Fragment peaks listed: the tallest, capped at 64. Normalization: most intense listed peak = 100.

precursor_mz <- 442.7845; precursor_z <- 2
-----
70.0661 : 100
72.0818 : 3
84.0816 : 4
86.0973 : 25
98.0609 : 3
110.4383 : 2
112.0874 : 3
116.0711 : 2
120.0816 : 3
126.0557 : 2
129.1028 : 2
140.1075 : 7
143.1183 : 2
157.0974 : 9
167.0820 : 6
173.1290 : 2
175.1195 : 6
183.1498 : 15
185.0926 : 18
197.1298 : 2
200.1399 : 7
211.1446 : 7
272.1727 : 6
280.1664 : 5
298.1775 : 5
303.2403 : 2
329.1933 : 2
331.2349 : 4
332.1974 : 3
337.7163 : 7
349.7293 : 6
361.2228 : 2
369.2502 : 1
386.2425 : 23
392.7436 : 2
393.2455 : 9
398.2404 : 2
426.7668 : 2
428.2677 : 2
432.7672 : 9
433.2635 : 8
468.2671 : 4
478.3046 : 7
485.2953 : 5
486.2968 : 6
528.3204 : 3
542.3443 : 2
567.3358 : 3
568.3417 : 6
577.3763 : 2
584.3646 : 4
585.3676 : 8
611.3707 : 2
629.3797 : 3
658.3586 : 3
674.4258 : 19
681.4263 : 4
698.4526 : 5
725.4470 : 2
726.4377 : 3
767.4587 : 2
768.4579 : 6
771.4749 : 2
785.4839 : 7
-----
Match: LPPVFK(prop)K - moderate; or LPPVFKK(prop) - very weak
Localization is not certain.
Organism: Homo sapiens
Precursor neutral mass: 883.554 Da
Annotation (first sequence): 70.0661 is imm(P), 72.0818 is imm(V), 84.0816 is imm(K-NH3), 86.0973 is imm(L/I), 120.0816 is imm(F), 129.1028 is y1-H2O, 183.1498 is a2, 197.1298 is PV internal, 211.1446 is b2, 331.2349 is y2, 332.1974 is FK(prop) internal, 337.7163 is y5²⁺, 361.2228 is b6-NH3²⁺, 386.2425 is y6²⁺, 478.3046 is y3, 528.3204 is PVFK(prop) internal, 577.3763 is y4, 674.4258 is y5, 771.4749 is y6

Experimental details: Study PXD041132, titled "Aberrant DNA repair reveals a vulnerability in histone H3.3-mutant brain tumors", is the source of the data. The sample analysed here came from Homo sapiens. Total extracts run on SDS-PAGE; histone and SNAP-H3.3 bands excised, propionylated, trypsin digested, C8 StageTip cleaned; C18 nanoLC 50-min gradient, Q Exactive HF DDA top10. Recorded for this sample: strain: U2OS; material: cells (histone gel bands from total extract). Digestion enzyme: trypsin. Data were collected with HCD fragmentation on Q Exactive HF.